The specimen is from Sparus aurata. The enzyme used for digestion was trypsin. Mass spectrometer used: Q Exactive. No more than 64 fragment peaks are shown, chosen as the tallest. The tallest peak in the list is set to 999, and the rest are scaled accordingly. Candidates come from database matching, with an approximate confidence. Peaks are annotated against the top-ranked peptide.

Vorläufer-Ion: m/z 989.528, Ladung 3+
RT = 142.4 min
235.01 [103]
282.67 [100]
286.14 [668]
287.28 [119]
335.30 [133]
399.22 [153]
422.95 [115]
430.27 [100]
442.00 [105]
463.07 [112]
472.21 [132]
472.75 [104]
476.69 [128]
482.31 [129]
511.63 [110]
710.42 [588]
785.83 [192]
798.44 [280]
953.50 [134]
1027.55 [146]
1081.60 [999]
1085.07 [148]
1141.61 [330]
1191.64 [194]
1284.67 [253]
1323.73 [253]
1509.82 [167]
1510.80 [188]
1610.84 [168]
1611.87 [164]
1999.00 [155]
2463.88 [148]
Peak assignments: 1081.60 is y11 | 286.14 is b3 | 798.44 is y8 | 1323.73 is y13 | 1284.67 is y23(2+) | 1191.64 is y22(2+) | 1610.84 is y15 | 1509.82 is y14 | 399.22 is b4 | 1085.07 is b19(2+) | 1027.55 is b9 | 482.31 is y4
Possible identities:
1) LGDLWTLDIDTLTWNKPSVSGTAPLPR (0.90)
Mods: none
Chemical formula: C135H212N34O41
Calculated monoisotopic mass: 2965.5549 Da
Bond coverage: 10 of 26
Protein match: Host cell factor 1 (hcfc1a, A0A671W569)
Position in protein: 230-256
Organism: Sparus aurata